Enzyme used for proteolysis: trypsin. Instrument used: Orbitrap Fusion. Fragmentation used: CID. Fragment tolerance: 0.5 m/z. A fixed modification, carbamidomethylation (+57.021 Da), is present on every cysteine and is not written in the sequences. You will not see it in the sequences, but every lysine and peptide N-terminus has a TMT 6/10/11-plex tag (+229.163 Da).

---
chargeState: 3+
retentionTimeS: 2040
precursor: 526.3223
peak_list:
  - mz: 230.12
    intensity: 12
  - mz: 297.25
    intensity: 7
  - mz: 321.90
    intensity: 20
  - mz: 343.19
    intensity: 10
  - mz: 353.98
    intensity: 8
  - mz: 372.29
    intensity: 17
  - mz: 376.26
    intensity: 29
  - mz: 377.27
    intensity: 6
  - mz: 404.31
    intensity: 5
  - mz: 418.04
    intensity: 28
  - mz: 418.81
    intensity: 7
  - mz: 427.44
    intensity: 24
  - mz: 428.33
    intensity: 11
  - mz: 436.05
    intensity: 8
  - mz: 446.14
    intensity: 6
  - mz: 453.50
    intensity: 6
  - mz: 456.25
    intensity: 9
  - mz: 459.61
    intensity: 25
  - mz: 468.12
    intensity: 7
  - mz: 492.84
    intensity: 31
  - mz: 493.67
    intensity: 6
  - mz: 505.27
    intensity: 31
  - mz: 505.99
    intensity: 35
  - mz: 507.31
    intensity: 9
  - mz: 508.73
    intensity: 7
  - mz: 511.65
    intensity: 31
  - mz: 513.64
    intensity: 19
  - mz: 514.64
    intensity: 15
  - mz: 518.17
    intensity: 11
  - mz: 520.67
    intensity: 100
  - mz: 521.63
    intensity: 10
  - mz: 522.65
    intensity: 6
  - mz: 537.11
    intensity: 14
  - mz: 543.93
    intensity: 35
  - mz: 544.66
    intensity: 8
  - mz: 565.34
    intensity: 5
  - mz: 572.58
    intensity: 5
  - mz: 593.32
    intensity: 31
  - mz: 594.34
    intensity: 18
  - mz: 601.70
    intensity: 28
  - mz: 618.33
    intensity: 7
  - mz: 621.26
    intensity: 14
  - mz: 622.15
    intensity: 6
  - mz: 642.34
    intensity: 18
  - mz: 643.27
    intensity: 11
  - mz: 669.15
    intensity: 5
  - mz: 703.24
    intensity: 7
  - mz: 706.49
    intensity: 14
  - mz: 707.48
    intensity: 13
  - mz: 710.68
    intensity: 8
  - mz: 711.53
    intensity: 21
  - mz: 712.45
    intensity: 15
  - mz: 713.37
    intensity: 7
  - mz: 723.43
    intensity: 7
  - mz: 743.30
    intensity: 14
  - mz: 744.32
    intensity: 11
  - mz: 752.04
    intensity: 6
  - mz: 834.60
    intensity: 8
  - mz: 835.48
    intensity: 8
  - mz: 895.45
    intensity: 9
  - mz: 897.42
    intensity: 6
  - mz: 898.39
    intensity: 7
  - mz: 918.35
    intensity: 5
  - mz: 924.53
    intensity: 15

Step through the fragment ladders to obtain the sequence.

The precursor, m/z 526.3223 with charge state 3+, has neutral mass 1575.945 Da.

y series read C-terminus first; origin at water plus a proton (19.018):
y1 376.26: +357.24 = K(+229.16)
y2 505.27: +129.01 = E
y3 642.34: +137.07 = H
y4 743.30: +100.96 = T
Subtract the last y ion from the whole peptide (MH+): 833.65 = an unresolved gap

For the b series, read from the N-terminus and start from a proton (1.007):
b1 343.19: +342.18 = L/I with the terminal +229.16
b2 456.25: +113.06 = L/I
b3 593.32: +137.07 = H
b4 706.49: +113.17 = L/I
b5 834.60: +128.11 = Q

Calculated mass 1575.950 Da; matched peptide ILHIQTHEK. The steps do not tell L from I, so the letters chosen there are not shown by the ladders.

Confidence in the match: secure
Fragment matches: {"b3^2+": 297.25, "y3^2+": 321.90, "b1": 343.19, "y4^2+": 372.29, "y1": 376.26, "y1 13C": 377.27, "b5^2+": 418.04, "b2": 456.25, "y6^2+": 492.84, "y2": 505.27, "precursor-H2O^3+": 520.67, "b7^2+": 537.11, "a3": 565.34, "b3": 593.32, "y3": 642.34, "b4": 706.49, "y4": 743.30, "b5": 834.60}